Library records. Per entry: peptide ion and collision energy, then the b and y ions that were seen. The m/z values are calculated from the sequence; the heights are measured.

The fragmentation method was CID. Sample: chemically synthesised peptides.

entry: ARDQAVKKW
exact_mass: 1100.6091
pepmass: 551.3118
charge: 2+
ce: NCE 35
MZ: [228.15, 316.20, 333.19, 343.17, 385.22, 437.74, 449.27, 461.29, 471.23, 515.79, 542.27, 631.39, 641.34, 759.45, 769.43, 874.48, 897.53]
rel: [0.030, 0.040, 0.250, 0.130, 0.010, 0.100, 1.000, 0.090, 0.040, 0.050, 0.740, 0.020, 0.450, 0.070, 1.000, 0.030, 0.020]
assignment: ["b2", "y5++", "y2", "b3", "b7++", "y7++", "b8++", "y3", "b4", "y8++", "b5", "y5", "b6", "y6", "b7", "y7", "b8"]

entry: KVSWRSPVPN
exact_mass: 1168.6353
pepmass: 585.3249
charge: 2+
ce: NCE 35
MZ: [228.17, 230.11, 470.77, 471.74, 501.28, 513.27, 519.30, 521.28, 657.38, 669.37, 744.42, 841.47, 855.45, 940.54, 942.48, 1041.55]
rel: [0.030, 0.450, 0.180, 0.050, 0.010, 0.020, 0.180, 0.040, 0.040, 0.060, 0.040, 0.010, 0.060, 1.000, 0.540, 0.210]
assignment: ["b2", "y2", "b8++", "y8++", "b4", "y5", "b9++", "y9++", "b5", "y6", "b6", "b7", "y7", "b8", "y8", "y9"]

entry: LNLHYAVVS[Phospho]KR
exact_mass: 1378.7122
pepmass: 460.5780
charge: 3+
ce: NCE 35
MZ: [175.12, 228.13, 235.61, 303.21, 321.17, 334.68, 341.22, 356.69, 370.20, 406.23, 451.73, 470.21, 478.28, 520.26, 539.26, 569.28, 576.80, 603.31, 633.82, 641.34, 668.35, 712.38, 739.39, 811.45, 902.45]
rel: [0.106, 0.333, 0.045, 0.121, 0.030, 0.076, 0.424, 0.045, 0.045, 0.061, 0.818, 0.076, 0.045, 0.409, 0.015, 0.121, 1.000, 0.030, 0.848, 0.045, 0.045, 0.061, 0.030, 0.091, 0.030]
assignment: ["y1", "b2", "y3++", "y2", "b5++", "y5++", "b3", "b6++", "y6++", "b7++", "y7++", "y3", "b4", "y8++", "b9++", "y4", "y9++", "b10++", "y10++", "b5", "y5", "b6", "y6", "b7", "y7"]